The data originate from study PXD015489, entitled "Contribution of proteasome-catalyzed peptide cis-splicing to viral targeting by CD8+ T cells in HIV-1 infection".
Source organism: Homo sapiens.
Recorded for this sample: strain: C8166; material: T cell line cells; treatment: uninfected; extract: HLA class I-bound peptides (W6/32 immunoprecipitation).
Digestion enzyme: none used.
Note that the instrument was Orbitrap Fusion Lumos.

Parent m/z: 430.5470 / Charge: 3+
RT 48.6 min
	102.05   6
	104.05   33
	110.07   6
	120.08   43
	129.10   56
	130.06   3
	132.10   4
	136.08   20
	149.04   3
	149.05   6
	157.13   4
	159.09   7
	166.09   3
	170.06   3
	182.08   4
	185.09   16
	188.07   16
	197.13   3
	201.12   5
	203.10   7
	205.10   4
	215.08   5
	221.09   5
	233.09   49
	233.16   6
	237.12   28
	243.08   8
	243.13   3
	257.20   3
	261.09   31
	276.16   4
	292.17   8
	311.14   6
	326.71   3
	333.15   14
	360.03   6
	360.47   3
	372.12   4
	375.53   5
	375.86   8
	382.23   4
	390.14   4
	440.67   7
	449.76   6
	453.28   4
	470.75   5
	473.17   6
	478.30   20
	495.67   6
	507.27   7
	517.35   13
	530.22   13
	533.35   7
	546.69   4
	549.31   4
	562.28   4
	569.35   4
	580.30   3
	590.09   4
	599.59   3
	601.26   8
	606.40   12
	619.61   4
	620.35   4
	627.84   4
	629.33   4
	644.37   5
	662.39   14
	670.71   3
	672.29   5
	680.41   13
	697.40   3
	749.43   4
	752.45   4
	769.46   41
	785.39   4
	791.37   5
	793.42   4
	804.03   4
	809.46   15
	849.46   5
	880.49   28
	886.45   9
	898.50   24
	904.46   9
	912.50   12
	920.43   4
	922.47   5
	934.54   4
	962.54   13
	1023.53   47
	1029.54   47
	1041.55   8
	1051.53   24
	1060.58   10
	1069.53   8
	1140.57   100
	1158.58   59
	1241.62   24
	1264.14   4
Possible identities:
- MEMEYKKLFA (99%)
Modifications: none
Precursor error: -0.3 ppm
Cleavages seen: 7 of 9
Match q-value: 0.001
From protein: E3 ubiquitin-protein ligase UBR1 (UBR1, Q8IWV7)
Species: Homo sapiens
Residues whose order the peaks leave open: K7-L8, F9-A10
Ion assignments: 102.05 [imm. E], 104.05 [imm. M], 120.08 [imm. F], 136.08 [imm. Y], 233.09 [a2+], 237.12 [y2+], 243.08 [b2-H2O+], 257.20 [int(KK)], 261.09 [b2+], 292.17 [int(YK)], 372.12 [int(EME-H2O)], 390.14 [int(EME)], 449.76 [y7++], 478.30 [y4+], 517.35 [int(KKLF)], 533.35 [int(YKKL)], 606.40 [y5+], 769.46 [y6+], 880.49 [y7-H2O+], 898.50 [y7+], 1029.54 [y8+], 1140.57 [y9-H2O+], 1158.58 [y9+]